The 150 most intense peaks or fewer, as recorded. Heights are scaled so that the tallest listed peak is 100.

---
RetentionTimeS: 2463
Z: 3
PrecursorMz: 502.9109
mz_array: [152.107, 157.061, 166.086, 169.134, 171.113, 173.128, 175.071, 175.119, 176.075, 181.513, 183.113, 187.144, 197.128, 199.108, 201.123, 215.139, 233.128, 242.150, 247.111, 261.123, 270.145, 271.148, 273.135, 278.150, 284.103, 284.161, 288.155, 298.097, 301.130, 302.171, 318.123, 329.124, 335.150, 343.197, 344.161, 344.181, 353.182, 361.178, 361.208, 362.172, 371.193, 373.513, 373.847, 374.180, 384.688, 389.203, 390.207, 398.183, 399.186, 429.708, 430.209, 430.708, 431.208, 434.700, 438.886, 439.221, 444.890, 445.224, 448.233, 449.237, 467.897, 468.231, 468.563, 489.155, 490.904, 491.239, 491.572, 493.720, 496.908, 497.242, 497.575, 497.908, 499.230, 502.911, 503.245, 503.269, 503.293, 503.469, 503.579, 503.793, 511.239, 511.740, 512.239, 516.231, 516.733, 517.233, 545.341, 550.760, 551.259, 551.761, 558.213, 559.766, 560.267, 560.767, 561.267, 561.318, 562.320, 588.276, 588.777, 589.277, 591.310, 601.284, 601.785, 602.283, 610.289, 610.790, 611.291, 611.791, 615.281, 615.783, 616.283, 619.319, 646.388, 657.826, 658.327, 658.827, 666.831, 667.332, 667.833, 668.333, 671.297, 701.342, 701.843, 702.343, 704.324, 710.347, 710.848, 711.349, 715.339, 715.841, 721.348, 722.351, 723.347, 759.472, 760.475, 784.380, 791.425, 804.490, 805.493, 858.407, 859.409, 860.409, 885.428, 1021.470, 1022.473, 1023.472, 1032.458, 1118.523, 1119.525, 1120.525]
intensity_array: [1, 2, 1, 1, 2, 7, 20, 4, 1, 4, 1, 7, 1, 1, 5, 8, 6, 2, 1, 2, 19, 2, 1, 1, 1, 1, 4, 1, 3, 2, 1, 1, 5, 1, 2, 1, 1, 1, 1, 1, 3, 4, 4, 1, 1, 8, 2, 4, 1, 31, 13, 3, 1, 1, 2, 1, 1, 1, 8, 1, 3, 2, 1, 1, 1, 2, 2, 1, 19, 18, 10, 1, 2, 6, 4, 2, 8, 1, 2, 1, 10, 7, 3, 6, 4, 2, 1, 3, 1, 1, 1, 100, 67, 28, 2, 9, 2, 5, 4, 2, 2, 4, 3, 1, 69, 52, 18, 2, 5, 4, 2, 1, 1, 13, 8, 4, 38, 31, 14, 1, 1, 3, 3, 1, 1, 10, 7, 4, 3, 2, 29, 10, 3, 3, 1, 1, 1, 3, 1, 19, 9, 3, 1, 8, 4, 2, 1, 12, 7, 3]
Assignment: SSLTPYHC(cam)ILC(cam)R
Conf.: 99%
Chemical formula: C64H103N19O19S2 | Calculated mass: 1505.7119 Da | Error: -0.7 ppm | Share of listed intensity explained: 89% | Cleavages seen: 11 of 11 | Protein: RING-type domain-containing protein (CHLRE_03g172600v5, A0A2K3DX71) | Measured neutral mass: 1505.711 Da | Residues the ladder does not order: none
Peaks accounted for:
y1+: 175.12
y2+: 335.15
y3+: 448.23
y4+: 561.32
y5+: 721.35
y5++: 361.18
y6+: 858.41
y6++: 429.71
y7+: 1021.47
y7++: 511.24
y8+: 1118.52
y8++: 559.77
y9++: 610.29
y10++: 666.83
y10+++: 444.89
y11++: 710.35
b2+: 175.07
b3+: 288.16
b4+: 389.20
y2-NH3+: 318.12
y5-NH3+: 704.32
y9-H2O++: 601.28
y10-H2O++: 657.83
y11-H2O++: 701.34
b2-H2O+: 157.06
b3-H2O+: 270.15
b4-H2O+: 371.19
b7-H2O++: 384.69
a4+: 361.21
prec-H2O+++: 496.91
prec+++: 502.91
int TP-CO: 171.11
int SL-CO: 173.13
int SL-H2O: 183.11
int LT-CO: 187.14
int LT-H2O: 197.13
int TP: 199.11
int SL: 201.12
int LT: 215.14
int PY-CO: 233.13
int PY: 261.12
int YH-CO: 273.14
int SLT-H2O: 284.16
int HC(cam): 298.10
int YH: 301.13
int SLT: 302.17
int TPY-H2O: 344.16
int TPY: 362.17
int PYH: 398.18
int TPYH: 499.23
int PYHC(cam): 558.21
int PYHC(cam)I: 671.30
int PYHC(cam)IL: 784.38
b2+ 13C: 176.08
b3-H2O+ 13C: 271.15
b4+ 13C: 390.21
int PYH 13C: 399.19
y6++ 13C: 430.21
y6++ 13C2: 430.71
y6++ 13C3: 431.21
y10+++ 13C: 445.22
y3+ 13C: 449.24
prec-H2O+++ 13C: 497.24
prec-H2O+++ 13C2: 497.58
prec-H2O+++ 13C3: 497.91
prec+++ 13C: 503.25
y7++ 13C: 511.74
y7++ 13C2: 512.24
y8++ 13C: 560.27
y8++ 13C2: 560.77
y8++ 13C3: 561.27
y4+ 13C: 562.32
y9-H2O++ 13C: 601.79
y9-H2O++ 13C2: 602.28
y9++ 13C: 610.79
y9++ 13C2: 611.29
y9++ 13C3: 611.79
y10-H2O++ 13C: 658.33
y10-H2O++ 13C2: 658.83
y10++ 13C: 667.33
y10++ 13C2: 667.83
y10++ 13C3: 668.33
y11-H2O++ 13C: 701.84
y11-H2O++ 13C2: 702.34
y11++ 13C: 710.85
y11++ 13C2: 711.35
y5+ 13C: 722.35
y5+ 13C2: 723.35
y6+ 13C: 859.41
y6+ 13C2: 860.41
y7+ 13C: 1022.47
y7+ 13C2: 1023.47
y8+ 13C: 1119.53
y8+ 13C2: 1120.53

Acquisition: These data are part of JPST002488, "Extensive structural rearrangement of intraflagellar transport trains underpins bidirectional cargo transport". The sample originates from Chlamydomonas reinhardtii. Sample conditions: strain: CC-4422 (dhc1b-3, mt+); genotype: dhc1b-3 temperature-sensitive dynein-2 heavy chain mutant; material: cilia; treatment: 34 °C for 10 hours, in situ DSSO cross-linking; medium: Tris-acetate-phosphate (TAP); extract: DSSO cross-linked peptides, size exclusion chromatography fraction; fraction: SEC B12. Digestion of the proteins employed trypsin. Analysis was carried out on Orbitrap Eclipse.